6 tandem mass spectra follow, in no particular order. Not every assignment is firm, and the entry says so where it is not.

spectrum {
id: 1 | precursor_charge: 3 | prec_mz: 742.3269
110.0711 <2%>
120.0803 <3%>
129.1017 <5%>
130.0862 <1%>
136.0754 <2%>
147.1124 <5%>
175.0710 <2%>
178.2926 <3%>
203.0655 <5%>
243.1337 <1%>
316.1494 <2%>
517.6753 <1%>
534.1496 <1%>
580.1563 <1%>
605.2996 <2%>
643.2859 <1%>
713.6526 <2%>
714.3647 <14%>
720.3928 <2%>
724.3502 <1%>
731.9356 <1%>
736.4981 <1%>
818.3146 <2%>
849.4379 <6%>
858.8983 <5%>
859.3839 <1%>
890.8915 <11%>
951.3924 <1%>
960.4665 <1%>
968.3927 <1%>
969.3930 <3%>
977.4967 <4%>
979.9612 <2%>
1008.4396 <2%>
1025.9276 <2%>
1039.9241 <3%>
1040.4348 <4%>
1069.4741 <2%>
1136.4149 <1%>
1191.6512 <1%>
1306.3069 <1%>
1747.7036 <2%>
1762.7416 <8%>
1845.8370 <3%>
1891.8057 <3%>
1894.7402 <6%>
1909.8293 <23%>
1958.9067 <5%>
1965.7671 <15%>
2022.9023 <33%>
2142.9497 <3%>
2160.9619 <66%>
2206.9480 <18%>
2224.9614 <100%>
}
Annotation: 147.11: y1, 720.39: y6, 849.44: y7, 977.50: y8, 890.89: y14²⁺, 1909.83: y15, 2022.90: y16, 1069.47: y17²⁺, 203.07: b2, 316.15: b3, 1747.70: b14, 1894.74: b15, 1965.77: b16, 129.10: y1-H2O, 130.09: y1-NH3, 960.47: y8-NH3, 858.90: y14-CH4SO²⁺, 1891.81: y15-H2O, 1958.91: y16-CH4SO, 175.07: a2, 2224.96: p, 136.08: imm(Y)
Sequence: SDLEMQYETLQEELM[Oxidation]ALK plus a calcium ion in place of two protons (+37.947 Da), site not determined
Conf.: probable
Organism: Homo sapiens

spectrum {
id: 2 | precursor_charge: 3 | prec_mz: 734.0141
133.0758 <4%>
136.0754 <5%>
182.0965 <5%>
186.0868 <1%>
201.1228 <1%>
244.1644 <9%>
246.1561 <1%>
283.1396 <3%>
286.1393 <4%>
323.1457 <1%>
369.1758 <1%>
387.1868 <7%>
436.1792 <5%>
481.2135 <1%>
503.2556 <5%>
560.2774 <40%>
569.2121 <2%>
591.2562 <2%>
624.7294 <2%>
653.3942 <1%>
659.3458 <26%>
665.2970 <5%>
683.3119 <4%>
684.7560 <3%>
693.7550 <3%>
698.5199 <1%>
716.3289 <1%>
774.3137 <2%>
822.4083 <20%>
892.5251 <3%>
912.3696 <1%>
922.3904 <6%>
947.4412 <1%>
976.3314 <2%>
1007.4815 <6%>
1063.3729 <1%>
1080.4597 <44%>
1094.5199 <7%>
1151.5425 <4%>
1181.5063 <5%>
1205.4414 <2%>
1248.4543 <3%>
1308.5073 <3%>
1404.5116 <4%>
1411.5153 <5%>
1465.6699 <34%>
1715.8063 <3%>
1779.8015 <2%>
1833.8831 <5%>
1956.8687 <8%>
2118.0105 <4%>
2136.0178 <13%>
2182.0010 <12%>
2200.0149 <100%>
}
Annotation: none made
Sequence: unknown

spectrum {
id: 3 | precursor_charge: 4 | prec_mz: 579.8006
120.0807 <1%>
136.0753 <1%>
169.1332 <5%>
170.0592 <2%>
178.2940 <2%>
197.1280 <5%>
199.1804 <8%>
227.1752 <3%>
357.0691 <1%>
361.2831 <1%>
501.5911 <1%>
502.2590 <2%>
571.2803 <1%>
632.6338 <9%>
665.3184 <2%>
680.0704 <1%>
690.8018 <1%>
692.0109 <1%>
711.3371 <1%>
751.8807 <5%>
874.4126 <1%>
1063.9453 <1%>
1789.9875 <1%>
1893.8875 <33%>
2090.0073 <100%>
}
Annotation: 751.88: y13²⁺, 501.59: y13³⁺, 1893.89: y16, 2090.01: y18, 227.18: b2, 199.18: a2, 169.13: int. PV-CO, 197.13: int. PV, 120.08: imm(F)
Sequence: ILPVFDEPPNPTNVEESLKR + a sodium ion in place of a proton (+21.982 Da) (site open)
Conf.: outside chance

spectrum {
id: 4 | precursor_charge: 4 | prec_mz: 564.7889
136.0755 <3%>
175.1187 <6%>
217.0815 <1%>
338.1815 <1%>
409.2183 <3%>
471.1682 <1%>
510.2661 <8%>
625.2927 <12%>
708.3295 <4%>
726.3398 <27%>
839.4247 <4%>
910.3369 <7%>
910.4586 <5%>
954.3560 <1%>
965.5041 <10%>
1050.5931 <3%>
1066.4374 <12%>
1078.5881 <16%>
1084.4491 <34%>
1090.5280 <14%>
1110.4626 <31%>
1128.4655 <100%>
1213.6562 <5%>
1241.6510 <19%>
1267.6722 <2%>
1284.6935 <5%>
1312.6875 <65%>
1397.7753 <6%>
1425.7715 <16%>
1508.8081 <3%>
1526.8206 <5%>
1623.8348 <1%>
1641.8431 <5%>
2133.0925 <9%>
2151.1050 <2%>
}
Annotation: 175.12: y1, 338.18: y2, 409.22: y3, 510.27: y4, 625.29: y5, 726.34: y6, 839.42: y7, 910.46: y8, 708.33: y6-H2O, 136.08: imm(Y)
Sequence: KRHEMPPH[Carbamidomethyl]IYAITDTAYR
Conf.: outside chance
Runners-up: KRHEM[Carbamidomethyl]PPHIYAITDTAYR, outside chance; [Carbamidomethyl]-KRHEMPPHIYAITDTAYR, outside chance; KRH[Carbamidomethyl]EMPPHIYAITDTAYR, outside chance

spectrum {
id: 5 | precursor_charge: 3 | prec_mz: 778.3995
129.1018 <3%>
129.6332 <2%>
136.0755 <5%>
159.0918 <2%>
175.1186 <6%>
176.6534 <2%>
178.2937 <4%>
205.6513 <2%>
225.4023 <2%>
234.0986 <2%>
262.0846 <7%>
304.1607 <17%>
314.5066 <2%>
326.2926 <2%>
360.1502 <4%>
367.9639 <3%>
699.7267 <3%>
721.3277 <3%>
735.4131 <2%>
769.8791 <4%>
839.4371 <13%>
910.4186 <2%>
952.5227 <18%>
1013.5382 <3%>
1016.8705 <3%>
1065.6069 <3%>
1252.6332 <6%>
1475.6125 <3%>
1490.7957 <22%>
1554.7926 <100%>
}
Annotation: 175.12: y1, 304.16: y2, 839.44: y7, 952.52: y8, 1065.61: y9, 1554.79: y13, 1490.80: y13-CH4SO, 262.08: int. NM[Oxidation], 136.08: imm(Y)
Sequence: LESSKAYNM[Oxidation]LDIIHAVIDER
Conf.: probable
Modifications: oxidation on M9
Chemical formula: C101H165N27O34S
Calculated monoisotopic mass: 2332.1733 Da
Precursor mass error: +1.4 ppm
Organism: Mus musculus
Order taken from the database: L1-Y7, N8-D11, H14-D18

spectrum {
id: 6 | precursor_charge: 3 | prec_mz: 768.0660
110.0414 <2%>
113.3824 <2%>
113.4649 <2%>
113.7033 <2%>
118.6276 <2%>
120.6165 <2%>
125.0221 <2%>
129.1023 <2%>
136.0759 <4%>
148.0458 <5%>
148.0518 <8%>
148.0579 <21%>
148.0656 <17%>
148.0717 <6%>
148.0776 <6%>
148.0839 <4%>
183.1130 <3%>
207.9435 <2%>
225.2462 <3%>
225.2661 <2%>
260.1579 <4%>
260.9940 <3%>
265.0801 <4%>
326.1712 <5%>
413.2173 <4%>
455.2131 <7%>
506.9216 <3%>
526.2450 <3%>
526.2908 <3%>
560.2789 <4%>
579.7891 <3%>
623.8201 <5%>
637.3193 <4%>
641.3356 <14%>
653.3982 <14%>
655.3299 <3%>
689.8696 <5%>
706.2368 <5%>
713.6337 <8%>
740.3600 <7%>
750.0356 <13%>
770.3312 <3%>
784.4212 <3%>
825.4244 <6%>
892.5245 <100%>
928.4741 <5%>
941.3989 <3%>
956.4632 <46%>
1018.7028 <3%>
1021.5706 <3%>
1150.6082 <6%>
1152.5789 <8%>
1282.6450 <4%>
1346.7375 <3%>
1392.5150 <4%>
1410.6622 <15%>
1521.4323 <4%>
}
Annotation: 653.40: y6, 892.52: y9, 1021.57: y10, 1150.61: y11, 1346.74: y13, 641.34: b5, 825.42: b7, 413.22: b7²⁺, 956.46: b8, 1152.58: b10, 1410.66: b12, 129.10: y1-H2O, 326.17: int. PVE, 455.21: int. PVEE
Sequence: REVQQPSMPVEEPAAPAQLPK
Conf.: probable
Modifications: none
Chemical formula: C100H164N28O32S
Calculated monoisotopic mass: 2301.1787 Da
Precursor mass error: -1.1 ppm
Organism: Mus musculus
Order taken from the database: R1-Q5, P6-S7, P9-V10, P13-A15, P16-K21

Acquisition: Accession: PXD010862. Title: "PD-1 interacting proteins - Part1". In terms of species, the sample is from Mus musculus. The study identifies proteins interacting with the coinhibitory receptor PD-1 in primary mouse CD4+ effector T cells by affinity purification of endogenously Twin-Strep-tagged PD-1 followed by mass spectrometry. Cells from PD-1-OST knock-in mice and from wild-type control mice were left unstimulated or treated with pervanadate for 2, 5 or 15 min, in three independent biological replicates. Digest: trypsin. The instrument was Orbitrap Fusion Lumos. Peaks come from MaxQuant's processed lists, in which most multiply charged fragments are given as 1+.